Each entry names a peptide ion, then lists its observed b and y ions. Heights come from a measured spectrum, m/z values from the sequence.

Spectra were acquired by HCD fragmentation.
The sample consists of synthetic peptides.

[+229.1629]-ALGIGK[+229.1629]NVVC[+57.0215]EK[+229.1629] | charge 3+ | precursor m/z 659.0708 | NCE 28
606.40 100.0 b8 2+, 655.93 74.0 b9 2+, 556.86 51.0 b7 2+,
301.21 50.0 b1, 665.35 48.0 y3, 696.41 44.0 y8 2+,
781.46 43.0 y10 2+, 376.28 42.0 y1, 414.29 38.0 b2,
764.42 35.0 y4, 838.00 34.0 y11 2+, 499.84 31.0 b6 2+,
584.40 22.0 b4, 800.47 21.0 b11 2+, 471.31 14.0 b3,
735.95 14.0 b10 2+, 505.32 13.0 y2, 752.95 9.0 y9 2+,
863.49 8.0 y5, 667.90 7.0 y7 2+, 977.53 7.0 y6,
641.42 6.0 b5, 333.18 2.0 y3 2+

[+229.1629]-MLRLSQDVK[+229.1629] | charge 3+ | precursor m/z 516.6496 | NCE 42
537.30 100.0 b7 2+, 376.28 84.0 y1, 475.34 83.0 y2,
361.21 40.0 b1, 590.37 38.0 y3, 474.29 28.0 b2,
315.70 22.0 b3 2+, 805.46 18.0 y5, 1073.60 17.0 b7,
718.43 11.0 y4, 479.79 8.0 b6 2+, 586.84 7.0 b8 2+,
594.37 7.0 y8 2+, 372.24 4.0 b4 2+, 415.76 4.0 b5 2+,
630.40 3.0 b3, 830.51 3.0 b5

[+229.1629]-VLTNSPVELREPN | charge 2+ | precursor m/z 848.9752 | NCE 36
329.24 100.0 b1, 442.32 46.0 b2, 628.34 42.0 y5,
230.11 36.0 y2, 744.45 36.0 b5, 669.90 29.0 b10 2+,
657.41 24.0 b4, 543.37 22.0 b3, 734.42 18.0 b11 2+,
1069.61 17.0 b8, 953.51 14.0 y8, 1255.63 13.0 y11,
940.57 11.0 b7, 1368.71 11.0 y12, 1040.54 9.0 y9,
133.06 7.0 y1, 515.26 6.0 y4, 1154.58 6.0 y10,
782.95 5.0 b12 2+, 757.38 4.0 y6, 1182.69 3.0 b9,
359.16 2.0 y3, 856.45 2.0 y7

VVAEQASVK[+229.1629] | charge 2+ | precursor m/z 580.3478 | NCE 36
562.38 100.0 y3, 633.41 95.0 y4, 376.28 88.0 y1,
199.14 52.0 b2, 475.34 41.0 y2, 761.47 34.0 y5,
270.18 29.0 b3, 961.55 25.0 y7, 890.51 18.0 y6,
399.22 8.0 b4, 598.32 3.0 b6

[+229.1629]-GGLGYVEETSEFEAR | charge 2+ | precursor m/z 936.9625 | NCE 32
246.16 100.0 y2, 175.12 73.0 y1, 677.38 69.0 b5,
905.49 61.0 b7, 776.45 53.0 b6, 522.27 46.0 y4,
457.30 45.0 b3, 1034.54 45.0 b8, 839.39 44.0 y7,
1416.63 43.0 y12, 968.43 38.0 y8, 1627.77 38.0 b13,
1351.66 37.0 b11, 514.32 36.0 b4, 1196.54 35.0 y10,
1097.47 34.0 y9, 1135.58 32.0 b9, 344.21 30.0 b2,
287.19 25.0 b1, 1698.81 19.0 b14, 1359.61 15.0 y11,
1498.73 14.0 b12, 1586.73 14.0 y14, 1222.62 11.0 b10,
1529.71 11.0 y13, 375.20 8.0 y3, 651.31 7.0 y5

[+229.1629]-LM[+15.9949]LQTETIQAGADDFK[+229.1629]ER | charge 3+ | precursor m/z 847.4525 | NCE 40
343.25 100.0 b1, 808.49 94.0 y4, 404.75 72.0 y4 2+,
175.12 70.0 y1, 1237.64 68.0 y9, 1166.60 66.0 y8,
923.51 61.0 y5, 490.29 55.0 b2, 462.26 45.0 y5 2+,
731.43 38.0 b4, 603.37 35.0 b3, 1365.70 31.0 y10,
961.52 24.0 b6, 1062.57 22.0 b7, 1478.78 17.0 y11,
1038.54 15.0 y6, 1579.83 15.0 y12, 832.48 14.0 b5,
619.32 13.0 y9 2+, 304.16 12.0 y2, 683.35 12.0 y10 2+,
1109.58 12.0 y7, 583.80 10.0 y8 2+, 661.42 10.0 y3,
790.42 10.0 y12 2+, 555.29 9.0 y7 2+, 739.89 9.0 y11 2+,
854.94 7.0 y13 2+, 905.46 7.0 y14 2+, 1708.87 7.0 y13,
1809.92 7.0 y14, 331.21 4.0 y3 2+, 519.77 3.0 y6 2+

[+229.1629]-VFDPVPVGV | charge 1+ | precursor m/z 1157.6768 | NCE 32
591.33 100.0 b3, 787.46 46.0 b5, 688.39 20.0 b4,
371.23 16.0 y4, 329.24 15.0 b1, 476.31 12.0 b2,
983.58 6.0 b7, 1040.60 3.0 b8, 567.35 2.0 y6,
884.51 2.0 b6

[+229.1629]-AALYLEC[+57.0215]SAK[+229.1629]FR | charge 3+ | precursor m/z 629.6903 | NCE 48
372.24 100.0 b2, 485.33 77.0 b3, 301.21 63.0 b1,
648.39 31.0 b4, 175.12 29.0 y1, 322.19 6.0 y2,
761.48 6.0 b5, 890.52 4.0 b6, 837.51 2.0 y5,
997.55 2.0 y6, 1126.59 2.0 y7, 1239.67 2.0 y8

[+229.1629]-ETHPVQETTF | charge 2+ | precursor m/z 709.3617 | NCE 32
597.32 100.0 b3, 461.25 52.0 b6 2+, 525.77 50.0 b7 2+,
793.44 50.0 b5, 397.22 26.0 b5 2+, 576.30 17.0 b8 2+,
460.26 14.0 b2, 921.50 11.0 b6, 267.13 9.0 y2,
1050.54 9.0 b7, 694.37 7.0 b4, 821.40 7.0 y7,
359.21 5.0 b1, 626.82 5.0 b9 2+, 625.28 4.0 y5,
166.09 3.0 y1, 368.18 2.0 y3, 1151.59 2.0 b8

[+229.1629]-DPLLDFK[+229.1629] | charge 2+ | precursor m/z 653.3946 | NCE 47
345.20 100.0 b1, 523.34 30.0 y2, 376.28 22.0 y1,
442.25 14.0 b2, 555.33 14.0 b3, 638.37 10.0 y3,
783.45 10.0 b5, 961.59 8.0 y6, 751.46 7.0 y4,
668.42 4.0 b4, 864.54 2.0 y5

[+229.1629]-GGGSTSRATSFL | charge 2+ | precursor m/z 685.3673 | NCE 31
619.82 100.0 b11 2+, 416.73 76.0 b7 2+, 279.17 45.0 y2,
546.29 42.0 b10 2+, 485.25 25.0 y9 2+, 589.31 23.0 b5,
287.19 21.0 b1, 452.25 20.0 b8 2+, 502.77 19.0 b9 2+,
1083.54 16.0 y11, 488.27 15.0 b4, 401.23 10.0 b3,
781.42 8.0 y7, 882.47 8.0 y8, 344.21 7.0 b2,
969.50 7.0 y9, 1026.52 6.0 y10, 366.20 4.0 y3

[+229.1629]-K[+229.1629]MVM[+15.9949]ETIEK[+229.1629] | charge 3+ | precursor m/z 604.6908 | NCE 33
409.27 100.0 b3 2+, 505.32 91.0 y2, 597.83 54.0 b6 2+,
618.40 54.0 y3, 376.28 53.0 y1, 547.31 48.0 b5 2+,
359.74 44.0 b2 2+, 719.45 42.0 y4, 294.22 26.0 b1 2+,
482.79 26.0 b4 2+, 654.38 22.0 b7 2+, 718.90 18.0 b8 2+,
547.80 14.0 y7 2+, 587.43 11.0 b1, 718.47 9.0 b2,
817.54 7.0 b3, 995.53 6.0 y6, 1094.60 4.0 y7

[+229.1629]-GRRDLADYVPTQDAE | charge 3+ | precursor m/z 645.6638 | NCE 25
638.35 100.0 b9 2+, 507.29 40.9 b7 2+, 858.95 33.3 b13 2+,
660.28 27.3 y6, 148.06 21.2 y1, 801.43 19.7 b12 2+,
219.10 15.1 y2, 894.47 13.6 b14 2+, 737.40 12.1 b11 2+,
588.82 10.6 b8 2+, 334.12 6.1 y3, 357.71 3.0 b4 2+,
462.18 3.0 y4, 686.88 3.0 b10 2+, 922.42 3.0 y8

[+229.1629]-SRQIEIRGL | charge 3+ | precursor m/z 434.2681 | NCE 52
345.22 100.0 y3, 237.16 79.0 b2 2+, 317.20 75.0 b1,
301.18 68.0 b3 2+, 473.30 63.0 b2, 132.10 50.0 y1,
458.31 50.0 y4, 587.35 37.0 y5, 422.25 35.0 b5 2+,
189.12 18.0 y2, 357.73 15.0 b4 2+, 700.44 6.0 y6,
601.36 5.0 b3, 843.49 4.0 b5, 478.79 3.0 b6 2+,
828.49 3.0 y7, 294.18 2.0 y5 2+